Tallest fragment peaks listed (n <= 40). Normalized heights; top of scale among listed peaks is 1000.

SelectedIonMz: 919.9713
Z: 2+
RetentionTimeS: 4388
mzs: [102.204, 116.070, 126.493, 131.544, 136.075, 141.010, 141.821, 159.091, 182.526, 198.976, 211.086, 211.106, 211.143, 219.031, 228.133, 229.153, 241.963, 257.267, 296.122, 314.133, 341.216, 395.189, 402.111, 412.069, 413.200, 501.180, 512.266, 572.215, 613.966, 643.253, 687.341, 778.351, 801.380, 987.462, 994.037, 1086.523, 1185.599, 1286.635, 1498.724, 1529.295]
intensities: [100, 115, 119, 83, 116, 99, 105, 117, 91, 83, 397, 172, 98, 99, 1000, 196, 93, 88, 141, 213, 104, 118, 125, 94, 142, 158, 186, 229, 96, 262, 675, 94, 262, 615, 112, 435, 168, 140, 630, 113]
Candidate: INLPDTVVWNPWQEK
Confidence in the match: 99%
Other candidates: none close
Formula: C86H127N21O24
Precursor error: -4.5 ppm
Matched intensity: 62%
Bond coverage: 8 of 14
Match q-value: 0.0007
From protein: glucose-6-phosphate 1-epimerase (LOC116306097, A0A6P8IXY1)
Protein positions: 215-229
Order taken from the database: I1-N2, P4-D5, P11-K15
Identified fragments:
687.341 y5
801.380 y6
987.462 y7
1086.523 y8
1185.599 y9
1286.635 y10
1498.724 y12
228.133 b2
341.216 b3
211.106 b2-NH3
211.143 internal LP
296.122 internal PDT-H2O
314.133 internal PDT
413.200 internal PDTV
512.266 internal PDTVV
159.091 Imm-W

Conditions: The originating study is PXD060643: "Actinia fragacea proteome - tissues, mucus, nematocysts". In terms of species, the sample is from Actinia fragacea. Experimental condition: extract: SDT buffer protein extract, trypsin digest. Digestion: trypsin. Data acquired on Q Exactive HF.